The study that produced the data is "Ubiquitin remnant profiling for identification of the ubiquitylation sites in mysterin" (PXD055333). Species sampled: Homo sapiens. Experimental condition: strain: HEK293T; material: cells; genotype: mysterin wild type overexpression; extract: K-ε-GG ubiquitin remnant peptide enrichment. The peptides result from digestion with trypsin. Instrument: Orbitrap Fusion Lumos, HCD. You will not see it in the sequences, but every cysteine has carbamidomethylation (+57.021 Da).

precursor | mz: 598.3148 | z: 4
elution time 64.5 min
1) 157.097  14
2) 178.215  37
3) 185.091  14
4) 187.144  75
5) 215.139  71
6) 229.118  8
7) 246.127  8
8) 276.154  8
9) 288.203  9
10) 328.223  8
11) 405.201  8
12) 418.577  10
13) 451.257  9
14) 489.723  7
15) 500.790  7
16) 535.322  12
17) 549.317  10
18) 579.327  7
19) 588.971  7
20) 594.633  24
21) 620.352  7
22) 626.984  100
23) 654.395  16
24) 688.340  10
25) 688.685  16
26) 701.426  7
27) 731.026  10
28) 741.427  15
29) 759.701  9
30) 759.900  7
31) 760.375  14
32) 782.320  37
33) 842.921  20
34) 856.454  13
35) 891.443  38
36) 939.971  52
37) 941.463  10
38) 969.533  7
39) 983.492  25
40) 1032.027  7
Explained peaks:
ion	m/z
y2	276.154
y3	405.201
y6	782.320
y8++	489.723
y13++	842.921
y14++	891.443
y14+++	594.633
y15++	939.971
y15+++	626.984
y16++	983.492
y17++	1032.027
y17+++	688.340
b2	215.139
b3	328.223
a2	187.144
PS-CO internal	157.097
PS internal	185.091
Proposed sequence: TLIPSPPPRPK[GG]NPVFDDEEK [confident]
Molecular formula: C107H168N28O34; Monoisotopic mass: 2389.2278 Da; Share of listed intensity explained: 67%; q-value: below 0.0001; Protein: ADP-ribosylation factor-binding protein GGA3 (GGA3, Q9NZ52); Location: 155-174; Order not fixed by the main ion series: T1-L2, P8-N12, P13-V14, F15-D17, E19-K20